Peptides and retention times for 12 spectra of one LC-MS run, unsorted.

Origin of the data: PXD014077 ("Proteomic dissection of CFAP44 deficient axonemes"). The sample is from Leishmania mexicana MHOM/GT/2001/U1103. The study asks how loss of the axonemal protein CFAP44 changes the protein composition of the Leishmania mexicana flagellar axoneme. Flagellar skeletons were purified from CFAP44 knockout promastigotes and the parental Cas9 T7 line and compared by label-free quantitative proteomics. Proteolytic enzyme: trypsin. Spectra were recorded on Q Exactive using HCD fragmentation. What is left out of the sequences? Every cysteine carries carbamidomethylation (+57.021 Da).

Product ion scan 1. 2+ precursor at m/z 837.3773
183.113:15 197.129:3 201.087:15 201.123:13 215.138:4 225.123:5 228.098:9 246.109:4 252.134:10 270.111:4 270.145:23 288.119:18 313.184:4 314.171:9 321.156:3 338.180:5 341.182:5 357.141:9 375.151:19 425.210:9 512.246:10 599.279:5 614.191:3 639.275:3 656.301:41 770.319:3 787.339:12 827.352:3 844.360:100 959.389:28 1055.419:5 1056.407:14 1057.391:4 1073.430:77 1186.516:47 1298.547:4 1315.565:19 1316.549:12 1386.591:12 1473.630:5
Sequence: LSSAELNDGMGSSSYR, confident
Peak labels:
b2-H2O 183.113
int(AE) 201.087
b2 201.123
int(SSA-H2O) 228.098
int(SSA) 246.109
b3-H2O 270.145
int(SAE) 288.119
int(AEL) 314.171
y2-NH3 321.156
y2 338.180
b4-H2O 341.182
int(SSAE) 375.151
y3 425.210
y4 512.246
y5 599.279
y6-NH3 639.275
y6 656.301
y7-NH3 770.319
y7 787.339
y8 844.360
y9 959.389
y10-H2O 1055.419
y10-NH3 1056.407
y10 1073.430
y11 1186.516
y12 1315.565
y13 1386.591
y14 1473.630
Eluted at 34.9 min

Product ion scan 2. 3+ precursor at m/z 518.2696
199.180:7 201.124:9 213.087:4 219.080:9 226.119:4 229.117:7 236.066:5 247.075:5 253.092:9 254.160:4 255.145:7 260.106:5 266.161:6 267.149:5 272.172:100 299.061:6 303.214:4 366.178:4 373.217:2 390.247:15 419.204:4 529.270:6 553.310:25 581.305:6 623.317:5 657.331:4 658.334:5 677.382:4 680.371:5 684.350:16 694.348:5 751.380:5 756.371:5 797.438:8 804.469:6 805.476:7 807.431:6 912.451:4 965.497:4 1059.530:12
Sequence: IDHKFDLMYSKR, confident
Peak labels:
a2 201.124
b2 229.117
y2 303.214
b3 366.178
y3-NH3 373.217
y3 390.247
y4 553.310
y5 684.350
b6 756.371
y6 797.438
y8 1059.530
Eluted at 32.8 min

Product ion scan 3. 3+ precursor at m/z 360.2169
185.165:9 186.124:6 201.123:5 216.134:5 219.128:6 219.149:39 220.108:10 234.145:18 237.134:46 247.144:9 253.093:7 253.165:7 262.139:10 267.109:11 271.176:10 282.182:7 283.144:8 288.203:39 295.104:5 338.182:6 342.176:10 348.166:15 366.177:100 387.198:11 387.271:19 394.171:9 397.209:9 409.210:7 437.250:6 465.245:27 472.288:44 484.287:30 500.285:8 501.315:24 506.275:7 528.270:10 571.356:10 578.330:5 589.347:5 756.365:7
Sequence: VHEVLNVLR, confident
Peak labels:
b2 237.134
int(HE) 267.109
y2-NH3 271.176
y2 288.203
a3 338.182
b3-H2O 348.166
b3 366.177
y3 387.271
a4 437.250
b4 465.245
y4-NH3 484.287
y4 501.315
b5 578.330
Eluted at 37.4 min

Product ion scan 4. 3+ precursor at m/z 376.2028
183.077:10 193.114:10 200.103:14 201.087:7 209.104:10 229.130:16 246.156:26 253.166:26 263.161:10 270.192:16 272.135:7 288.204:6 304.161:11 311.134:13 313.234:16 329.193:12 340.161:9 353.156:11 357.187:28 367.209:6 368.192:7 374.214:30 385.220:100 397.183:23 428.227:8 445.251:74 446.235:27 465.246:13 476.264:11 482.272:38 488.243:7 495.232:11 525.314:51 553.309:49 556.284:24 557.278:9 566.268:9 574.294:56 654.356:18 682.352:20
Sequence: LRDPAEAQAR, confident
Peak labels:
int(AE-H2O) 183.077
b3++ 193.114
int(AQ) 200.103
int(AE) 201.087
y2-NH3 229.130
y2 246.156
b2-NH3 253.166
b2 270.192
int(RD) 272.135
y3-NH3 357.187
b3-H2O 367.209
b3-NH3 368.192
y3 374.214
b3 385.220
y4-NH3 428.227
y4 445.251
b4-NH3 465.246
b4 482.272
a5 525.314
b5 553.309
y5-H2O 556.284
y5 574.294
a6 654.356
b6 682.352
Eluted at 16.9 min

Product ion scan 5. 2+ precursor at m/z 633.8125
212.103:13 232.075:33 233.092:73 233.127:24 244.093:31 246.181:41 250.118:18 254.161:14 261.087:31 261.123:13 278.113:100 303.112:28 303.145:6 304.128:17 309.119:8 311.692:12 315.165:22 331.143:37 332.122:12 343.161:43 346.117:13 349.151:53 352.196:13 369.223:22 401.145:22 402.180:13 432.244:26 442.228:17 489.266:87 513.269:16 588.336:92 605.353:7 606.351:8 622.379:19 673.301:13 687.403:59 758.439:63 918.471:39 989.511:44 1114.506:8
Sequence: YNACAVVGGEVK, confident
Peak labels:
int(AC) 232.075
int(GGE) 244.093
y2 246.181
a2 250.118
b2-NH3 261.087
b2 278.113
int(ACA) 303.112
b3-H2O 331.143
b3-NH3 332.122
int(VGGE) 343.161
int(NAC) 346.117
b3 349.151
int(ACAV) 402.180
y4 432.244
y5 489.266
y6 588.336
y7 687.403
y8 758.439
y9 918.471
y10 989.511
Eluted at 33.1 min

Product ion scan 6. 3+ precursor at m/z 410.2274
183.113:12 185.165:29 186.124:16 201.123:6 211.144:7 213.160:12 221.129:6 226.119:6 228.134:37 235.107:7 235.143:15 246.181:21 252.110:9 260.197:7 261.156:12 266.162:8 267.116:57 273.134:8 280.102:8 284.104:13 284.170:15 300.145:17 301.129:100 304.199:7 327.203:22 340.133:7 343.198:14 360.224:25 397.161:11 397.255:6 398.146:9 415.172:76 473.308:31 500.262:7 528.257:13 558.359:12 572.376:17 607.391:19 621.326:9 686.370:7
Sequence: YHNIEVLNVK, confident
Peak labels:
int(VL-CO) 185.165
int(VL) 213.160
int(NI) 228.134
y2 246.181
int(HN) 252.110
a2 273.134
b2 301.129
int(VLN) 327.203
y3-NH3 343.198
y3 360.224
b3-H2O 397.161
b3-NH3 398.146
b3 415.172
y4 473.308
a4 500.262
b4 528.257
y5 572.376
Eluted at 36.4 min

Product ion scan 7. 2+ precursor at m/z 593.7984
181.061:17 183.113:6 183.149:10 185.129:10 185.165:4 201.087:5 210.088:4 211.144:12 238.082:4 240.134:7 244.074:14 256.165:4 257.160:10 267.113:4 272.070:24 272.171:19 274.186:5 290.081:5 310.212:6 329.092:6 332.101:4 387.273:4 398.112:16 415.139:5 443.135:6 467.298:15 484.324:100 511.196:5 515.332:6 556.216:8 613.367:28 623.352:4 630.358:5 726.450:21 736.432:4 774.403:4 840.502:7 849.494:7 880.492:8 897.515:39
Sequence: ECGNLEPLVR, confident
Peak labels:
int(PL-CO) 183.149
int(PL) 211.144
y2-NH3 257.160
b2-H2O 272.070
y2 274.186
b2 290.081
int(PLV) 310.212
b3-H2O 329.092
int(CGN) 332.101
y3 387.273
b4-H2O 443.135
y4-NH3 467.298
y4 484.324
b5-H2O 556.216
y5 613.367
y6 726.450
y7 840.502
y8-NH3 880.492
y8 897.515
Eluted at 38.4 min

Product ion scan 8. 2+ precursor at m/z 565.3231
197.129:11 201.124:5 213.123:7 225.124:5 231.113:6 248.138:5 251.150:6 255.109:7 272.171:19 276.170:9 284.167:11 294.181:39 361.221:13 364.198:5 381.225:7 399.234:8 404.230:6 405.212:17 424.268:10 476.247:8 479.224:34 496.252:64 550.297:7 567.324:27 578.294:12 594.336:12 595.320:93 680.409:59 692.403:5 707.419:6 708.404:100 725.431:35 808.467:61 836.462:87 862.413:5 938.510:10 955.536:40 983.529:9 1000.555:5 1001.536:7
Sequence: [Gln->pyro-Glu]-QLRDVLQFK, confident
Peak labels:
a2 197.129
b2 225.124
y2-H2O 276.170
y2 294.181
b3-NH3 364.198
b3 381.225
y3-H2O 404.230
y3-NH3 405.212
b4-NH3 479.224
b4 496.252
a5 567.324
b5-NH3 578.294
b5 595.320
a6 680.409
b6 708.404
a7 808.467
b7 836.462
a8 955.536
b8 983.529
Eluted at 57.4 min

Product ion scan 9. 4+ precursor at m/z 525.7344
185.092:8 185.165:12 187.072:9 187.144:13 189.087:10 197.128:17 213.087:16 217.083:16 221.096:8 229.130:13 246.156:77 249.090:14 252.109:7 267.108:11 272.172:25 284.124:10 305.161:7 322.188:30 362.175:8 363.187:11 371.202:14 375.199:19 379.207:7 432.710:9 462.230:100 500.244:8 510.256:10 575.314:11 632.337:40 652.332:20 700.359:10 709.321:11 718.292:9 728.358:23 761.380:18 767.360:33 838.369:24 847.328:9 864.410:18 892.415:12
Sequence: M[Oxidation]TIAENHEHEMEGLSEAR, confident
Peak labels:
b2-CH4SO 185.092
int(SE-CO) 189.087
int(SE) 217.083
a2 221.096
y2-NH3 229.130
y2 246.156
b2 249.090
int(NH) 252.109
int(HE) 267.108
b3 362.175
y3 375.199
y4 462.230
y5 575.314
y6 632.337
y7 761.380
y8 892.415
Apparently also in the isolation window: DAPDAAFSEK/2 at m/z 525.74, with b2 187.072, b3 284.124, y3 363.187, y4 510.256, y6 652.332, y7 767.360, y8 864.410
Eluted at 27.0 min

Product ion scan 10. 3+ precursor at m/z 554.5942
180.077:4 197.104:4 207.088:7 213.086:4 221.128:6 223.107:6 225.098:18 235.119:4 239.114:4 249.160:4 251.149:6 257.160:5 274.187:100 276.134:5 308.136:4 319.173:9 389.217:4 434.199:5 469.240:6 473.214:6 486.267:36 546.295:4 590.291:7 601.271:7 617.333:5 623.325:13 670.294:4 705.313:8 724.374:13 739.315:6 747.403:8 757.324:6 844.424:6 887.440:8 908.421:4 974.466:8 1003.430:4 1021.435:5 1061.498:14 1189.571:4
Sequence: HSTFQSSYTHPDVR, confident
Peak labels:
a2 197.104
b2-H2O 207.088
int(PD) 213.086
b2 225.098
int(HP) 235.119
int(TH) 239.114
y2-NH3 257.160
y2 274.187
int(FQ) 276.134
b3-H2O 308.136
y3 389.217
y4-NH3 469.240
b4 473.214
y4 486.267
b5 601.271
y5 623.325
b6-H2O 670.294
y6 724.374
b7-H2O 757.324
y7 887.440
y8 974.466
b9-H2O 1021.435
y9 1061.498
y10 1189.571
Eluted at 22.9 min

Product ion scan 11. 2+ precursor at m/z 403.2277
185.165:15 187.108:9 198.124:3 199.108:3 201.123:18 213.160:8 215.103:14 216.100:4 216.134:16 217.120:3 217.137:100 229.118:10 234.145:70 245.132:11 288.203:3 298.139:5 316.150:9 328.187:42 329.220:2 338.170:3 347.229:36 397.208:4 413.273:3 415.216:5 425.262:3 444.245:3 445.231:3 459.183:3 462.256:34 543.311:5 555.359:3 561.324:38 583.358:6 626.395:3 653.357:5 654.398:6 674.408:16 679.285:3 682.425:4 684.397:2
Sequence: MLVDLSK, confident
Peak labels:
int(LV-CO) 185.165
int(VD-CO) 187.108
int(LS) 201.123
int(LV) 213.160
int(VD) 215.103
y2-H2O 216.134
y2-NH3 217.120
a2 217.137
int(DL) 229.118
y2 234.145
b2 245.132
int(DLS-H2O) 298.139
int(DLS) 316.150
int(LVD) 328.187
y3-H2O 329.220
y3 347.229
int(VDLS) 415.216
y4-H2O 444.245
y4-NH3 445.231
y4 462.256
y5-H2O 543.311
y5 561.324
y6 674.408
Eluted at 39.6 min

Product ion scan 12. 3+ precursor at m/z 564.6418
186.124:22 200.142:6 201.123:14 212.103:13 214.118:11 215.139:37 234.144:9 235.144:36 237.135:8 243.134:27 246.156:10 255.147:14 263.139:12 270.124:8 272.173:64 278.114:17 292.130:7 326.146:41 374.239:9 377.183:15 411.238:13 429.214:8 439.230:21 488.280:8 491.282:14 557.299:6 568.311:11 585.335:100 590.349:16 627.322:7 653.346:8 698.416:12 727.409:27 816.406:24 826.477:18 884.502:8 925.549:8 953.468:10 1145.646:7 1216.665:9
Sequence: VYNVAGYVVHVGSLSK, confident
Peak labels:
y2 234.144
a2 235.144
b2 263.139
int(AGY) 292.130
b3 377.183
y5 491.282
y6 590.349
y7 727.409
y8 826.477
y9 925.549
y12 1216.665
Eluted at 52.9 min